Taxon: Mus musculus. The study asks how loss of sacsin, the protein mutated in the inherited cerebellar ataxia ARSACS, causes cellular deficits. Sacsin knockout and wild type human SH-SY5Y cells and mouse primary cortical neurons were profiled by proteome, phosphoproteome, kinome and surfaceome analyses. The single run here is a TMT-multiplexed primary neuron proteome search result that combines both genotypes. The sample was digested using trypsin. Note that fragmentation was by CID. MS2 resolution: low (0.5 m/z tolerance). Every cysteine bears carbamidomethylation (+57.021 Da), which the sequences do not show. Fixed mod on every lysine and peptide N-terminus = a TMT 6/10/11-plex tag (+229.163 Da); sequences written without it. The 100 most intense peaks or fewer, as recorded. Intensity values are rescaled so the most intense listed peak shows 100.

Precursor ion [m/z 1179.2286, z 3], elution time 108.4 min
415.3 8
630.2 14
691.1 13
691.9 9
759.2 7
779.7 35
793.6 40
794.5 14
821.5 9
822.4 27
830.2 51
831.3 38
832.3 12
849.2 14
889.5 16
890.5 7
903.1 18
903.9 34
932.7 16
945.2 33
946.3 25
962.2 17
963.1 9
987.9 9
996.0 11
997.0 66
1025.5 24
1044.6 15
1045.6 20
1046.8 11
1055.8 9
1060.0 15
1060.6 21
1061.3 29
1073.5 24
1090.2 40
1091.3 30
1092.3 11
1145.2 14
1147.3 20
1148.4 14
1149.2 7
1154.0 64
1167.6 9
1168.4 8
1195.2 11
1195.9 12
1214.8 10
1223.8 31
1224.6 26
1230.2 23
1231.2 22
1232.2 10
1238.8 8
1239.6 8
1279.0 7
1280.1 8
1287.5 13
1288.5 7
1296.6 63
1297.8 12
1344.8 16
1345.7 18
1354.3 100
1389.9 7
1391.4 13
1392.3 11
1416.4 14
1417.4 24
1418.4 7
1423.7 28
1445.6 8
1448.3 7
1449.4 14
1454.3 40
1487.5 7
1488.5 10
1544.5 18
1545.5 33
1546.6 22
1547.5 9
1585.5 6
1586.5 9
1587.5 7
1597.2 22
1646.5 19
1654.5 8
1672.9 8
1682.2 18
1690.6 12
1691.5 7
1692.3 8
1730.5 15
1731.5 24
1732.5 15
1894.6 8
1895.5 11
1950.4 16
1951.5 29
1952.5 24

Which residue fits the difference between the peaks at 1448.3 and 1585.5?
The distance between the peaks is 137.2, which fits the residue mass of histidine (H), 137.1.

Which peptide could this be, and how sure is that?
GGAFEGTLQGPFGHGYGEGAGEGIDDAEWVVAR
Estimated confidence: 99%

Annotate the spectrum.
630.2 = y5 | 691.1 = b5 | 759.2 = y6 | 793.6 = b14++ | 830.2 = y7 | 849.2 = b7 | 903.9 = b16++ | 945.2 = y8 | 946.3 = y8 13C | 962.2 = b8 | 963.1 = b8 13C | 1044.6 = y20++ | 1060.6 = b20++ | 1090.2 = b9 | 1091.3 = b9 13C | 1147.3 = b10 | 1148.4 = b10 13C | 1154.0 = b22++ | 1195.2 = y23++ | 1223.8 = y24++ | 1230.2 = y11 | 1231.2 = y11 13C | 1238.8 = b24++ | 1391.4 = b12 | 1392.3 = b12 13C | 1416.4 = y13 | 1448.3 = b13 | 1544.5 = y15 | 1585.5 = b14 | 1730.5 = y17

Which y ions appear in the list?
y5, y6, y7, y8, y11, y13, y15, y17, y20, y23 and y24.

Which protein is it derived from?
EH domain-containing protein 3 (Ehd3, Q9QXY6), residues 411 to 443.

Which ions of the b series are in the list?
b5, b7, b8, b9, b10, b12, b13, b14, b16, b20, b22 and b24.